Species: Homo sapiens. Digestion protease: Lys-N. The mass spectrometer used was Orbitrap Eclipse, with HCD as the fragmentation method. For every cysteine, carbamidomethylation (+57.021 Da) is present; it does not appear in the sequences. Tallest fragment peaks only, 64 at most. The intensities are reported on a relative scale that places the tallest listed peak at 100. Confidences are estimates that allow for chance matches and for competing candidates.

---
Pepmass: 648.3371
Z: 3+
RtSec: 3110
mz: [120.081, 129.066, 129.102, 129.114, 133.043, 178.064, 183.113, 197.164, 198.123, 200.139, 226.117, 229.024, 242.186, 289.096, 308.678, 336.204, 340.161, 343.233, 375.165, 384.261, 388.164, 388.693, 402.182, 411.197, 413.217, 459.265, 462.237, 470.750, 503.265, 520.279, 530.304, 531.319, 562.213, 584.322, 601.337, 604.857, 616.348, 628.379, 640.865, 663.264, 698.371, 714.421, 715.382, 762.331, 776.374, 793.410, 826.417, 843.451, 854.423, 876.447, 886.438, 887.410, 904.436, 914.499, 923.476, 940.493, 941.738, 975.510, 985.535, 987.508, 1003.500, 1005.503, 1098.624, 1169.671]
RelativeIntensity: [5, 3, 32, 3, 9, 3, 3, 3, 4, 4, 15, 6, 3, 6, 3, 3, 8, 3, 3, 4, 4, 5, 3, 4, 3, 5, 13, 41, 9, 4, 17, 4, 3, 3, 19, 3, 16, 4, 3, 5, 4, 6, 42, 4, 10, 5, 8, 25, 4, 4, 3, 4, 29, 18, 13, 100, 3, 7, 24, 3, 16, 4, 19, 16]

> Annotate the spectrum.
459.265,y4
530.304,y5 +A
601.337,y6 +A
715.382,y7 +N
843.451,y8 +Q
940.493,y9 +P
470.750,y9++
520.279,y10++ +V
584.322,y11++ +Q
242.186,b2 +KI
343.233,b3 +T
503.265,b4 +C
616.348,b5 +L
308.678,b5++
776.374,b6 +C
388.693,b6++
904.436,b7 +Q
1003.500,b8 +V
826.417,y8-NH3
923.476,y9-NH3
462.237,y9-NH3++
886.438,b7-H2O
887.410,b7-NH3
975.510,a8
198.123,internal-PQ-CO
226.117,internal-PQ
289.096,internal-CQ
340.161,internal-PQN
388.164,internal-CQV
402.182,internal-LCQ
411.197,internal-PQNA
562.213,internal-CLCQ
129.114,Imm-R
133.043,Imm-C(cam)

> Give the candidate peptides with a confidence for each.
1. KITCLCQVPQNAANRGL	almost certain

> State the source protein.
Alanine--tRNA ligase, cytoplasmic (AARS1, P49588), residues 898 to 914.

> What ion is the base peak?
The ion y9 accounts for m/z 940.493: the last 9 residues (PQNAANRGL), charge 1+.

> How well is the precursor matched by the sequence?
m/z calculated: 648.3365. Resulting error: +0.9 ppm.

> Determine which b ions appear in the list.
b2, b3, b4, b5, b6, b7 and b8.